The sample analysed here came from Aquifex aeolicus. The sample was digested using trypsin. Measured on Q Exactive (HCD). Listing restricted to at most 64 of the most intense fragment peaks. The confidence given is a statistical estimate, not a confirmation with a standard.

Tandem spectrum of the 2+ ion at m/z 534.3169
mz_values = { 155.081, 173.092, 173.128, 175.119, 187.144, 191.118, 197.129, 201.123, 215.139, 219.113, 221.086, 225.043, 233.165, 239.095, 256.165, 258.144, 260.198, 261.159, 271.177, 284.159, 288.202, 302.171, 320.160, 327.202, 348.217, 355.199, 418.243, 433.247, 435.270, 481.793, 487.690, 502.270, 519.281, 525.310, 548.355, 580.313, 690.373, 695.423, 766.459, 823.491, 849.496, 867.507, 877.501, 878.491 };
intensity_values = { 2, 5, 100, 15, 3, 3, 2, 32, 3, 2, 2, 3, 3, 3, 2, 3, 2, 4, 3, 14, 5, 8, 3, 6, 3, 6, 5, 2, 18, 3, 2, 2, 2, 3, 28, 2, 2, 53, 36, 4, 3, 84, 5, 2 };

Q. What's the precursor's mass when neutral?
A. 1066.619 Da, where the mass equals 2 times (m/z − 1.00728).

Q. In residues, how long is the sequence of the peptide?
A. The peptide has 9 residues.

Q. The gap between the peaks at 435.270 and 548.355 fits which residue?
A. Delta = 113.085; match: leucine or isoleucine (L/I) (residue mass 113.084).

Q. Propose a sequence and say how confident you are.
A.
1) SLTAFLFLR, 99%

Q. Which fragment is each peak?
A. 173.128 (a2), 867.507 (y7), 695.423 (y5), 766.459 (y6), 201.123 (b2), 548.355 (y4), 435.270 (y3), 175.119 (y1), 284.159 (b3-H2O), 302.171 (b3), 355.199 (b4-H2O), 418.243 (y3-NH3), 288.202 (y2), 173.092 (internal-TA), 261.159 (internal-FL), 233.165 (internal-FL-CO), 320.160 (internal-TAF), 215.139 (internal-LT), 271.177 (y2-NH3), 187.144 (internal-LT-CO), 191.118 (internal-AF-CO), 481.793 (y8-H2O^2), 525.310 (precursor-H2O^2), 348.217 (y5^2), 849.496 (y7-H2O), 219.113 (internal-AF), 155.081 (internal-TA-H2O), 433.247 (internal-LTAF), 197.129 (internal-LT-H2O), 502.270 (b5-H2O)